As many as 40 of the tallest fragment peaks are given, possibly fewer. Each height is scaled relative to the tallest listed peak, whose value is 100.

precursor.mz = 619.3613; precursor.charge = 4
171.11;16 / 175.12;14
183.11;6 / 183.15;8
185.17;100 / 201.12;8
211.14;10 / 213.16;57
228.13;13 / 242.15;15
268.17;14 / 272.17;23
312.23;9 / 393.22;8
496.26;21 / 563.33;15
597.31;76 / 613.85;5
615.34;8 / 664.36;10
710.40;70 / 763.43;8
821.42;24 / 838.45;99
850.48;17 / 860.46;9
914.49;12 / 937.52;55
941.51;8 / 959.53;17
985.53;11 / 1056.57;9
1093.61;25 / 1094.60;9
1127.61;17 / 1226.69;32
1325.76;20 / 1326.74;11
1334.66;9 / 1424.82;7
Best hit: IVVAAALHPPTTPLGVVQITSHPR (0.90)
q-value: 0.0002
Neutral mass: 2473.416 Da
Order taken from the database: I1-V2, A4-H8, P9-L14, G15-V16, S21-H22
What each peak is: y1 at 175.12 | y2 at 272.17 | y4 at 496.26 | y5 at 597.31 | y6 at 710.40 | y7 at 838.45 | y8 at 937.52 | y10 at 1093.61 | y16(2+) at 850.48 | b2 at 213.16 | b3 at 312.23 | y7-NH3 at 821.42 | a2 at 185.17 | int VA at 171.11 | int PL-CO at 183.15 | int PL at 211.14 | int VQ at 228.13 | int QI at 242.15 | int PLG at 268.17

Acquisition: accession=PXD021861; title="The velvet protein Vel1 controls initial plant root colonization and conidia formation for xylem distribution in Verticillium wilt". The material is from Verticillium dahliae JR2. Recorded for this sample: strain: JR2; material: mycelium; medium: potato dextrose medium; time: 72 h growth; extract: GFP-Trap affinity pull-down. Digestion: trypsin. Note that the instrument was Q Exactive HF. The software merged each recognised isotope cluster into one peak at charge 1.